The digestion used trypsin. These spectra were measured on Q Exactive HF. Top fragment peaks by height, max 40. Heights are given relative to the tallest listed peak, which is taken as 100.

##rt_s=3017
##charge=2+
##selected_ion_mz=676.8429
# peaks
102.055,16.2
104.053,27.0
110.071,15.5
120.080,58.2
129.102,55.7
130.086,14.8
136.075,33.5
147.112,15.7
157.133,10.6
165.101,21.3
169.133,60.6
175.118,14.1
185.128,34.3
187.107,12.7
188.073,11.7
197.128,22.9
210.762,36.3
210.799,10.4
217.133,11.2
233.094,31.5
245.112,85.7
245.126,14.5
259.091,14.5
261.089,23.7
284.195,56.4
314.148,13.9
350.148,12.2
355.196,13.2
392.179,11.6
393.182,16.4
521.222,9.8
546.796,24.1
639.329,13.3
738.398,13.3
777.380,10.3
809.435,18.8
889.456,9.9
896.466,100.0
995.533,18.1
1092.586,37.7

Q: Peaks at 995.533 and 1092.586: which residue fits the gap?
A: It works out to 97.053, which fits proline (P) (residue mass 97.053).

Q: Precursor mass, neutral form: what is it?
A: 1351.671 Da, i.e. (m/z − 1.00728) × 2.

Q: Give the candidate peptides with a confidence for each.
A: MEPVSAVYDTIK, 0.99

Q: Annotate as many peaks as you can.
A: imm E 102.055; imm M 104.053; y1-H2O 129.102; y1-NH3 130.086; imm Y 136.075; y1 147.112; a2 233.094; b2 261.089; PVSA internal 355.196; y10 2+ 546.796; y5 639.329; y6 738.398; y7 809.435; y8 896.466; y9 995.533; y10 1092.586

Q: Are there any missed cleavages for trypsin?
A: Zero missed sites.